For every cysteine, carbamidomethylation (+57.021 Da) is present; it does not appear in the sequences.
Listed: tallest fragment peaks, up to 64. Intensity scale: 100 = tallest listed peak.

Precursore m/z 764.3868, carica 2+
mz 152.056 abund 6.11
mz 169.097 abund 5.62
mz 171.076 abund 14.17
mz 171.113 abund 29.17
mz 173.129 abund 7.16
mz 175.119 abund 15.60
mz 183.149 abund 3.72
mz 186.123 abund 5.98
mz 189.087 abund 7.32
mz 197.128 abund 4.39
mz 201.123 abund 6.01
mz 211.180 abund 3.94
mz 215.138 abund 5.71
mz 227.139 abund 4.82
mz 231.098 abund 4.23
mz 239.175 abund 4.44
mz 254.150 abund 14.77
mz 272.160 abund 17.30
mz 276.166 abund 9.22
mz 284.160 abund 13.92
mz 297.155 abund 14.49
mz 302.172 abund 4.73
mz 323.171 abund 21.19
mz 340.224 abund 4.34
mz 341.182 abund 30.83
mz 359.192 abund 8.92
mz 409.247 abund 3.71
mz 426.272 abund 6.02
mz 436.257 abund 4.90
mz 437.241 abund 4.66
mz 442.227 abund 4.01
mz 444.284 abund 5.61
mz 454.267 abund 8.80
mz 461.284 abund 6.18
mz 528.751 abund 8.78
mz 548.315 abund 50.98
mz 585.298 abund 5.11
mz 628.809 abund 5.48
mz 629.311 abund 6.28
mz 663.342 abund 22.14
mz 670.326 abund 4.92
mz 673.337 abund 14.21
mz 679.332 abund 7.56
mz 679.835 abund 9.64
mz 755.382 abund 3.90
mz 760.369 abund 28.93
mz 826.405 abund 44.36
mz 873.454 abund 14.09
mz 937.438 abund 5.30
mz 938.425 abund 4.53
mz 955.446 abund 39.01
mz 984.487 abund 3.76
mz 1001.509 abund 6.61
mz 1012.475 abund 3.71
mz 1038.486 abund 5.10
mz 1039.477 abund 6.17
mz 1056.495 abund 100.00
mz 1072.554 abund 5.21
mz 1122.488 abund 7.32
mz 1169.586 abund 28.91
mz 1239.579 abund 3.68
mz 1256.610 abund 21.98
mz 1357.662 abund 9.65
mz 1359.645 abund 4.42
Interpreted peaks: int(TS-H2O) at 171.076, b2 at 171.113, int(SL-CO) at 173.129, y1 at 175.119, int(GK) at 186.123, int(TS) at 189.087, int(LT-H2O) at 197.128, int(SL) at 201.123, int(LT) at 215.138, int(TE) at 231.098, b3-H2O at 254.150, b3 at 272.160, y2 at 276.166, int(LTS-H2O) at 284.160, int(LTS) at 302.172, b4-H2O at 341.182, b4 at 359.192, b5-H2O at 454.267, y4 at 461.284, y9++ at 528.751, y5 at 548.315, y10++ at 585.298, y11++ at 628.809, y11++ iso1 at 629.311, y6 at 663.342, y12-H2O++ at 670.326, y12++ at 679.332, y12++ iso1 at 679.835, prec-H2O++ at 755.382, y7 at 826.405, y8-H2O at 937.438, y8-NH3 at 938.425, y8 at 955.446, y9-H2O at 1038.486, y9-NH3 at 1039.477, y9 at 1056.495, y10 at 1169.586, y11-NH3 at 1239.579, y11 at 1256.610, y12 at 1357.662
Leading candidate: GLTSLTEYDSGKTR (very strong)
Modified residues: none; Chemical formula: C64H106N18O25; Explained intensity: 77%; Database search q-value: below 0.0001; Protein match: NADH:ubiquinone oxidoreductase 41 kD complex I subunit (nuoE, Q5LPR9); Residues: 191-204; Measured neutral mass: 1526.759 Da; Order taken from the database: G1-L2, G11-K12

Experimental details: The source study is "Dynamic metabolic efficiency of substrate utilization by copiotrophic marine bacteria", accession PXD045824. Species in the dataset: Alteromonas macleodii and Ruegeria pomeroyi DSS-3. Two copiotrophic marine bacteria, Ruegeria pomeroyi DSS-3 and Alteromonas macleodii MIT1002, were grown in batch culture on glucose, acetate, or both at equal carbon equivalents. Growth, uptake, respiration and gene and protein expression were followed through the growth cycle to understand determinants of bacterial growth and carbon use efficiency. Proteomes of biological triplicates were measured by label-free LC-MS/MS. The sample: strain: DSS-3; material: cells; medium: glucose + acetate. Digestion protease: trypsin. Instrument for these spectra: Orbitrap Fusion.